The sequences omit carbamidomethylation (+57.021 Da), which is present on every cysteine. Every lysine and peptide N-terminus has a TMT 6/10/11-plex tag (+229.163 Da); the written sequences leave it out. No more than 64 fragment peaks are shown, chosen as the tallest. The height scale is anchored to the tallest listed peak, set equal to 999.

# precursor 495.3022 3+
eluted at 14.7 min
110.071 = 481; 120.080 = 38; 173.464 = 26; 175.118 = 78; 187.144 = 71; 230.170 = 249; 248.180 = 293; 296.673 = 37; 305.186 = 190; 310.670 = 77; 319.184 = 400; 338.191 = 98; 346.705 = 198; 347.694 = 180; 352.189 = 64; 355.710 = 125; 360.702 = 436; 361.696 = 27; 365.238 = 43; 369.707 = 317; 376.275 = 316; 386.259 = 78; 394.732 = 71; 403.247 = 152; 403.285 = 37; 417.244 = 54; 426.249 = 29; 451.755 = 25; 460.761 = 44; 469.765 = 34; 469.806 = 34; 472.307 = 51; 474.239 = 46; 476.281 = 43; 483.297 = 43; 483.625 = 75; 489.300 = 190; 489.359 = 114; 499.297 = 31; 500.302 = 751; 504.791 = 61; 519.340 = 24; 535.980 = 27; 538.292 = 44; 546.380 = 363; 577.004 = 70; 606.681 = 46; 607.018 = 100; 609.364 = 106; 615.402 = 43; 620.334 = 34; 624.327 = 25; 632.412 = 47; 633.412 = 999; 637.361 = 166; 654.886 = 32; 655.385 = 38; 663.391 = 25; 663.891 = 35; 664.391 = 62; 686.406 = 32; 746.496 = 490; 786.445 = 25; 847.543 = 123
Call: GVNHTLSGLK
How sure: 0.99
Other candidates: none
Modified residues: only the fixed ones | Formula: C60[13C]8H116N16[15N]2O18 | Error: -5.1 ppm | Share of listed intensity explained: 69% | Bond coverage: 8 of 9 | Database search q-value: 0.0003 | Protein: Alternative oxidase (CTHT_0031430, G0S4L5) | Protein positions: 178-187 | Organism: Chaetomium thermophilum | Precursor neutral mass: 1482.885 Da | Residues whose order the peaks leave open: G1-V2
Annotation:
110.071 = 481 Imm-H; 120.080 = 38 none; 173.464 = 26 none; 175.118 = 78 none; 187.144 = 71 none; 230.170 = 249 tag ion; 248.180 = 293 none; 296.673 = 37 none; 305.186 = 190 none; 310.670 = 77 b4-NH3++; 319.184 = 400 b4++; 338.191 = 98 none; 346.705 = 198 none; 347.694 = 180 none; 352.189 = 64 none; 355.710 = 125 none; 360.702 = 436 b5-H2O++; 361.696 = 27 none; 365.238 = 43 y5-NH3++; 369.707 = 317 b5++; 376.275 = 316 y1; 386.259 = 78 b2; 394.732 = 71 none; 403.247 = 152 none; 403.285 = 37 none; 417.244 = 54 b6-H2O++; 426.249 = 29 b6++; 451.755 = 25 none; 460.761 = 44 b7-H2O++; 469.765 = 34 b7++; 469.806 = 34 none; 472.307 = 51 a3; 474.239 = 46 none; 476.281 = 43 none; 483.297 = 43 none; 483.625 = 75 none; 489.300 = 190 parent-H2O+++; 489.359 = 114 y2; 499.297 = 31 none; 500.302 = 751 b3; 504.791 = 61 none; 519.340 = 24 none; 535.980 = 27 none; 538.292 = 44 none; 546.380 = 363 y3; 577.004 = 70 none; 606.681 = 46 none; 607.018 = 100 none; 609.364 = 106 a4; 615.402 = 43 y4-H2O; 620.334 = 34 b4-NH3; 624.327 = 25 none; 632.412 = 47 none; 633.412 = 999 y4; 637.361 = 166 b4; 654.886 = 32 none; 655.385 = 38 none; 663.391 = 25 none; 663.891 = 35 none; 664.391 = 62 none; 686.406 = 32 none; 746.496 = 490 y5; 786.445 = 25 none; 847.543 = 123 y6

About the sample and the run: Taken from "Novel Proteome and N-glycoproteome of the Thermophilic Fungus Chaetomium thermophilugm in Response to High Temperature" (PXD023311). Sample origin: Thermochaetoides thermophila. The sample: strain: CGMCC 3.17990; material: mycelium; medium: CCM medium; time: 3 days growth; temperature: 30, 50 and 55 °C mixed in one TMT set; fraction: 17. The digesting enzyme was trypsin. Acquired on Q Exactive Plus with HCD.